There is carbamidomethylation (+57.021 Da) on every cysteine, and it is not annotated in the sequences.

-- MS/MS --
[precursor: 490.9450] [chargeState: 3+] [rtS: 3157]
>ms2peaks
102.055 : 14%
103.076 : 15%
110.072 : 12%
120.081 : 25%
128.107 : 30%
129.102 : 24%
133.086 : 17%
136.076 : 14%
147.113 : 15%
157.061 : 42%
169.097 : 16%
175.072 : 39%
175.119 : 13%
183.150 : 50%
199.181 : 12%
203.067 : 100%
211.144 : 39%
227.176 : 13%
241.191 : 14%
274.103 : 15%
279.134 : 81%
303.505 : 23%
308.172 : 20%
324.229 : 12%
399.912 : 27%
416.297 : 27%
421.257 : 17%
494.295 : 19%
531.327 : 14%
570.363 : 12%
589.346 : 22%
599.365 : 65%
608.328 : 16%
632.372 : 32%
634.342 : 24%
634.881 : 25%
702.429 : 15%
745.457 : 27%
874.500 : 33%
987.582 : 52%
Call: SN(deam)APILELTDLRK
Conf.: 0.98
Modifications: deamidation on N2 | Theoretical neutral mass: 1469.8090 Da | Precursor mass error: +2.9 ppm | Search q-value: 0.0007 | Precursor neutral mass: 1469.813 Da
Matched peaks: 147.11 -> y1, 416.30 -> y3, 531.33 -> y4, 632.37 -> y5, 745.46 -> y6, 874.50 -> y7, 987.58 -> y8, 494.30 -> y8^2, 599.37 -> y10^2, 399.91 -> y10^3, 634.88 -> y11^2, 203.07 -> b2, 274.10 -> b3, 129.10 -> y1-H2O, 175.07 -> a2, 169.10 -> int(AP), 183.15 -> int(PI-CO), 199.18 -> int(IL-CO), 211.14 -> int(PI), 227.18 -> int(IL), 324.23 -> int(PIL), 102.06 -> imm(E)

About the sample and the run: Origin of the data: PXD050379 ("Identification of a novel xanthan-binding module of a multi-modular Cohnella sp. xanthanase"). The material is from Cohnella sp. Conditions of this sample: strain: 56 VKM B-36720; genome: JAZDQE000000000; material: culture supernatant (secretome); extract: in-gel tryptic digest. The sample was digested using trypsin. Spectra were acquired by HCD fragmentation; the instrument was Q Exactive HF.